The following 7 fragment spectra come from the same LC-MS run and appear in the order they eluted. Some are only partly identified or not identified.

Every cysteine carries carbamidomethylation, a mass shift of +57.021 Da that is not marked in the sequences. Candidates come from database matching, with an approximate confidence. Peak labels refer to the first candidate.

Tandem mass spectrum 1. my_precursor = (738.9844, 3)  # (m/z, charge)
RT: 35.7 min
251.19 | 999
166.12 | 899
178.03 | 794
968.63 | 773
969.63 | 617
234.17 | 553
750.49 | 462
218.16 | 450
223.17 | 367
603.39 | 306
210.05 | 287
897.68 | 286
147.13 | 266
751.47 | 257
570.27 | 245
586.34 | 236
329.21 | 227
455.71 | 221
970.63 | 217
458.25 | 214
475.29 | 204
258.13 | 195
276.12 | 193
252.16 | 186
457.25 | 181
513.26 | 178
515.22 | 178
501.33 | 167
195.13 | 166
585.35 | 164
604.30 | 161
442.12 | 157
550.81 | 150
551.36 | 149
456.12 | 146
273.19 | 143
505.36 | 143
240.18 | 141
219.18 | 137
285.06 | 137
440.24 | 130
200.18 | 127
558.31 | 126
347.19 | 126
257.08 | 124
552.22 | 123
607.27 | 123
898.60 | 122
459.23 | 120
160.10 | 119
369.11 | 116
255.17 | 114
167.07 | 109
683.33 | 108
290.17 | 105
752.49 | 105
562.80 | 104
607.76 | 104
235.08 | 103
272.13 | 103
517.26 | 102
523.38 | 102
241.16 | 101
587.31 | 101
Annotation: no ion series assigned
Peptide matches: none found

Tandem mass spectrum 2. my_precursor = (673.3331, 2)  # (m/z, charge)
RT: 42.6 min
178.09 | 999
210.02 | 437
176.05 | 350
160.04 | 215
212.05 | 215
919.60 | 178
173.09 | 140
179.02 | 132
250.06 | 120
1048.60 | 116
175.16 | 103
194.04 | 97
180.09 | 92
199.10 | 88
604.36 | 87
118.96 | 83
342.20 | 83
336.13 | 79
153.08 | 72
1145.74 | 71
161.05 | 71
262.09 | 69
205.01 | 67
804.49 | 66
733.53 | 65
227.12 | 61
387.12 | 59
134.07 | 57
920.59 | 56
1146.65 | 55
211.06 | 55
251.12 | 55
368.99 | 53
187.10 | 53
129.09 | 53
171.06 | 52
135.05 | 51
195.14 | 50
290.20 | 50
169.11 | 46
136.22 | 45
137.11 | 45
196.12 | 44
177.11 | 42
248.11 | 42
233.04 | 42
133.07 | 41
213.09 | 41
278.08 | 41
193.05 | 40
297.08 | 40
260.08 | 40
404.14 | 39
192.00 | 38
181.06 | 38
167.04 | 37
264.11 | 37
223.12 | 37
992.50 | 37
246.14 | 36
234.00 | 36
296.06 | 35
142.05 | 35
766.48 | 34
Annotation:
  175.16 y1 +R
  404.14 y4 +TAG
  604.36 y6 +TV
  733.53 y7 +E
  804.49 y8 +A
  919.60 y9 +D
  1048.60 y10 +E
  1145.74 y11 +P
  173.09 a2
  920.59 y9 M+1
  1146.65 y11 M+1
Peptide matches:
1) SLPEDAETVTAGR	0.90
Calculated mass: 1344.6521 Da | Residues whose order the peaks leave open: S1-L2, T8-V9, T10-G12

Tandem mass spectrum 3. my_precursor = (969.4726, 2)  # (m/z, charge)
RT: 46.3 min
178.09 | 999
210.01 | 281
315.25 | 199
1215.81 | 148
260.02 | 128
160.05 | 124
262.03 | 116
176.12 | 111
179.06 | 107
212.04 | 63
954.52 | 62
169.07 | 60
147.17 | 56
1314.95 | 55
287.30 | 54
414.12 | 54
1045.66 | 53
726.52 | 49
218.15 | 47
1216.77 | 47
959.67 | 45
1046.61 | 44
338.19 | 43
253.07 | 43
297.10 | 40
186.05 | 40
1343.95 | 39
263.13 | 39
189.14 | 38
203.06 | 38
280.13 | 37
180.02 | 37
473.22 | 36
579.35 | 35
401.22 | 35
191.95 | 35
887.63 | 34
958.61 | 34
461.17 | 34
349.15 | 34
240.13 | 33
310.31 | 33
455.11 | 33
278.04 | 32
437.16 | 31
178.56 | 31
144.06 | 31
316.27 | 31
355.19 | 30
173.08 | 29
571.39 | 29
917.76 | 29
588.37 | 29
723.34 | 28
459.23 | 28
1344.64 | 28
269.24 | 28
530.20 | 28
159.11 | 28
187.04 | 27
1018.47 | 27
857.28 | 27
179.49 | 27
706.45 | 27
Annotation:
  218.15 y2 +AK
  887.63 y8
  958.61 y9 +A
  1045.66 y10 +S
  1215.81 y12 +GL
  461.17 b5
  723.34 b7 +YV
  706.45 b7-NH3
  315.25 y3 or b4-H2O
  1046.61 y10 M+1
  1216.77 y12 M+1
Peptide matches:
1) SSTGQYVGLSANQCAVPAK	0.99
Calculated mass: 1936.9313 Da | Residues whose order the peaks leave open: S1-Q5, Y6-V7, G8-L9, N12-P17, A18-K19

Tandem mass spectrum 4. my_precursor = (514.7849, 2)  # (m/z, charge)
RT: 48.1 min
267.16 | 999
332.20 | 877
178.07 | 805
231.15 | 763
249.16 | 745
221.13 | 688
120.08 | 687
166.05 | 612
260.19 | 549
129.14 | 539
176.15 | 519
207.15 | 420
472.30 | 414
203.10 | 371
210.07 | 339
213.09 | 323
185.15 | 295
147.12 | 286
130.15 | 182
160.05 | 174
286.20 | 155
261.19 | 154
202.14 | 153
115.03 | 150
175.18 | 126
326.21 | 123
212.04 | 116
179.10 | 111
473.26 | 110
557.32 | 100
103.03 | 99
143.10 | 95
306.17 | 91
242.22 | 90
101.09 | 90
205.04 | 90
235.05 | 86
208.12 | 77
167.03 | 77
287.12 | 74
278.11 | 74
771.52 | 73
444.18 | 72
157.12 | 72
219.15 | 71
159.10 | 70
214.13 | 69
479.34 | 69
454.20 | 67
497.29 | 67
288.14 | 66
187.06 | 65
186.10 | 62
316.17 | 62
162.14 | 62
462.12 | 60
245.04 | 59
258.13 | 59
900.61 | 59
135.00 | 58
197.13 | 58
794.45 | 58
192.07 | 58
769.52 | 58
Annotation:
  147.12 y1 +K
  260.19 y2 +L
  472.30 y4 +PD
  771.52 y7 +DAL
  900.61 y8 +E
  258.13 b2 +KE
  444.18 b4 +DA
  557.32 b5 +L
  769.52 b7 +PD
  129.14 y1-H2O
  242.22 y2-H2O
  454.20 y4-H2O
  101.09 a1
  473.26 y4 M+1
Peptide matches:
1) KEDALPDLK	0.75
2) none of these	0.25

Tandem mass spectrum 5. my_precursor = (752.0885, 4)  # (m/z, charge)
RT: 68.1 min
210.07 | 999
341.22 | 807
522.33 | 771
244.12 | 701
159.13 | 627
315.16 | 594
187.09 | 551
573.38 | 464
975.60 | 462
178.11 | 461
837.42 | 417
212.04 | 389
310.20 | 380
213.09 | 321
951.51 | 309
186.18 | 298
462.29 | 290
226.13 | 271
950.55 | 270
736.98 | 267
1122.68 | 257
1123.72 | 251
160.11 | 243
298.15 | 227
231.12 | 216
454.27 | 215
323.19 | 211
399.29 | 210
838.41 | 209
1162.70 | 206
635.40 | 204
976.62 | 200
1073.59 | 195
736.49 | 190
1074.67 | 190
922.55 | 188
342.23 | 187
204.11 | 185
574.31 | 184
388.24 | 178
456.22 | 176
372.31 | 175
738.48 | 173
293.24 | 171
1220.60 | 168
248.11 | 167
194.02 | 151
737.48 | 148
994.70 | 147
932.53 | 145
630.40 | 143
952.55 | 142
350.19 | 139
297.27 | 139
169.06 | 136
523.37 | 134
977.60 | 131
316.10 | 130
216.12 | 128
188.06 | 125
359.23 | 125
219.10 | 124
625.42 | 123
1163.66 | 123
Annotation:
  310.20 y2 +KY
  522.33 y4 +PD
  635.40 y5 +L
  975.60 y9
  1122.68 y10 +F
  736.49 y13 2+ +PN(deam)H
  187.09 b2 +AD
  315.16 b3 +Q
  462.29 b4 +F
  293.24 y2-NH3
  297.27 b3-H2O
  298.15 b3-NH3
  630.40 y11 2+ or b6-NH3
  159.13 Imm-W
  523.37 y4 M+1
  976.62 y9 M+1
Peptide matches:
1) ADQFANEWGQSGKDPN(deam)HFGPADLPDKY	0.75
2) ADQFAN(deam)EWGQSGKDPNHFGPADLPDKY	0.10
3) none of these	0.15

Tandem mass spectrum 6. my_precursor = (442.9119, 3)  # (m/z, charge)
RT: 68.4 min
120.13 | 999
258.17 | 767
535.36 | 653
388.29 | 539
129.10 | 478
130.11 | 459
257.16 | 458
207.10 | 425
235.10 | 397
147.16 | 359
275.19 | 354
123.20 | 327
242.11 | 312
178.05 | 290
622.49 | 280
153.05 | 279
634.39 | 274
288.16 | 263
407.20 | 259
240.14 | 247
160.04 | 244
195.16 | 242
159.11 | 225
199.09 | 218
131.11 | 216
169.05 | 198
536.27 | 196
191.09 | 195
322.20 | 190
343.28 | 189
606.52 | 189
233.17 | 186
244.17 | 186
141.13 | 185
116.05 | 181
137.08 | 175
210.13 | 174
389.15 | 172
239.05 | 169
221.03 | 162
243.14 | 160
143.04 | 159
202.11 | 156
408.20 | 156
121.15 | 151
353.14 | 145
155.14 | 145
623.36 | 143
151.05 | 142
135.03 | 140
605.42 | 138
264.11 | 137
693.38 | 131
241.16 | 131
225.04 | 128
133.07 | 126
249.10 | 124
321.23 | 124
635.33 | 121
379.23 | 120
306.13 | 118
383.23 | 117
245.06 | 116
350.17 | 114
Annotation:
  147.16 y1 +K
  275.19 y2 +Q
  388.29 y3 +L
  535.36 y4 +F
  622.49 y5 +S
  693.38 y6 +A
  634.39 b5
  353.14 b6 2+ +A
  129.10 y1-H2O
  257.16 y2-H2O
  120.13 Imm-F
  159.11 Imm-W
  389.15 y3 M+1
  536.27 y4 M+1
  623.36 y5 M+1
  635.33 b5 M+1
Peptide matches:
1) KYWGVASFLQK	0.99
Calculated mass: 1325.7132 Da | Residues whose order the peaks leave open: K1-V5

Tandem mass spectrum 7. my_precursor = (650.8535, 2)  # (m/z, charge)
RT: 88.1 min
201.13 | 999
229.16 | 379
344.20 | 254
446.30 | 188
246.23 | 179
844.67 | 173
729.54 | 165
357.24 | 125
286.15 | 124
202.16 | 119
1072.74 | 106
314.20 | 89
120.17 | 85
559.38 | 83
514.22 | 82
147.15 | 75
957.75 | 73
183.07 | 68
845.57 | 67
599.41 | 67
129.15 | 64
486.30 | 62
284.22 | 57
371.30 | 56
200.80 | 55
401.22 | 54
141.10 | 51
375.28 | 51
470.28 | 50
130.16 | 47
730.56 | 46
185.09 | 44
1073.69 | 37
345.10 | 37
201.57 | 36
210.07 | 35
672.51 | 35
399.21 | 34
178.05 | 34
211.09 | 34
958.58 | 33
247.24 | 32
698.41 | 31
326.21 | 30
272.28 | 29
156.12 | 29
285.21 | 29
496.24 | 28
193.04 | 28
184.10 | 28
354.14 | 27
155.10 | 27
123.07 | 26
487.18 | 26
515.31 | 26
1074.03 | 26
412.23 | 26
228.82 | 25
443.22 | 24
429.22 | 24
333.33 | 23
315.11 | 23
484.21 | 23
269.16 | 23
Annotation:
  147.15 y1 +K
  246.23 y2 +V
  375.28 y3 +E
  446.30 y4 +A
  559.38 y5 +I
  672.51 y6 +I
  729.54 y7 +G
  844.67 y8 +D
  957.75 y9 +L
  1072.74 y10 +D
  229.16 b2 +N(deam)L
  344.20 b3 +D
  129.15 y1-H2O
  357.24 y3-H2O
  326.21 b3-H2O
  201.13 a2
  730.56 y7 M+1
  845.57 y8 M+1
  958.58 y9 M+1
  1073.69 y10 M+1
Peptide matches:
1) N(deam)LDLDGIIAEVK	0.98
Calculated mass: 1299.6922 Da | Residues whose order the peaks leave open: N1-L2

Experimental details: The protein sample was treated with trypsin for digestion. The method of fragmentation was HCD. The fragment scans are low resolution (about ±0.5 m/z).